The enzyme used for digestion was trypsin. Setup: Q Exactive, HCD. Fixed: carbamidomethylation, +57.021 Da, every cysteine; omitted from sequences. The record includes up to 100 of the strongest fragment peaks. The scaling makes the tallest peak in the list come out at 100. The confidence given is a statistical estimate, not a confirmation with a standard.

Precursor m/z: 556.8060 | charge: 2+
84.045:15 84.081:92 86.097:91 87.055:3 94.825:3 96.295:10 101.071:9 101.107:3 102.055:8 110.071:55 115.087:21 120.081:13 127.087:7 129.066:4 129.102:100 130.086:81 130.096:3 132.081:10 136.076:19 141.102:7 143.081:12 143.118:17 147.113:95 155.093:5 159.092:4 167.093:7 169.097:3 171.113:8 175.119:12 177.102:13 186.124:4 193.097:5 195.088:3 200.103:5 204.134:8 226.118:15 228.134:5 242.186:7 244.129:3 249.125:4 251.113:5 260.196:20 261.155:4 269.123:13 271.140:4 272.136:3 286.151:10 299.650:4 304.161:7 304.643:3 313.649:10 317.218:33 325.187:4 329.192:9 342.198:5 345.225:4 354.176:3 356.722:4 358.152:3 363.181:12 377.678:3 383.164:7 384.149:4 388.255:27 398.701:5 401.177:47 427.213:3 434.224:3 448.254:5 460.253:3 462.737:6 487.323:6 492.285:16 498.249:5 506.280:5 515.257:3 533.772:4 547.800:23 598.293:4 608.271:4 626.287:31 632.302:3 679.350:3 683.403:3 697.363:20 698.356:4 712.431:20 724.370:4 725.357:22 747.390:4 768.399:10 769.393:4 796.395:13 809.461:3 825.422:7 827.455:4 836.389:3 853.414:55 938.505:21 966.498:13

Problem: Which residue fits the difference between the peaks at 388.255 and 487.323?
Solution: Observed difference: 99.068. Matching residue: valine (V). Residue mass: 99.068.

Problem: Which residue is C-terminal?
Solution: Lysine (K).

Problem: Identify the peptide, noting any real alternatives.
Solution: ERDPQVAGLK (confidence 0.99)

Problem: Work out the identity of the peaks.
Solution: 147.113 -> y1 +K | 260.196 -> y2 +L | 317.218 -> y3 +G | 388.255 -> y4 +A | 487.323 -> y5 +V | 712.431 -> y7 +PQ | 356.722 -> y7++ | 827.455 -> y8 +D | 492.285 -> y9++ +R | 286.151 -> b2 +ER | 401.177 -> b3 +D | 626.287 -> b5 +PQ | 313.649 -> b5++ | 725.357 -> b6 +V | 363.181 -> b6++ | 796.395 -> b7 +A | 398.701 -> b7++ | 853.414 -> b8 +G | 427.213 -> b8++ | 966.498 -> b9 +L | 129.102 -> y1-H2O | 130.086 -> y1-NH3 | 242.186 -> y2-H2O | 269.123 -> b2-NH3 | 383.164 -> b3-H2O | 384.149 -> b3-NH3 | 304.643 -> b5-H2O++ | 354.176 -> b6-H2O++ | 836.389 -> b8-NH3 | 102.055 -> a1 | 598.293 -> a5 | 697.363 -> a6 | 768.399 -> a7 | 825.422 -> a8 | 938.505 -> a9 | 547.800 -> precursor-H2O++ | 129.066 -> int AG | 143.118 -> int VA-CO | 171.113 -> int VA | 226.118 -> int PQ | 228.134 -> int QV | 272.136 -> int RD | 325.187 -> int PQV | 84.045 -> imm(E-H2O) | 84.081 -> imm(K-NH3) | 86.097 -> imm(L/I) | 101.071 -> imm(Q) | 101.107 -> imm(K)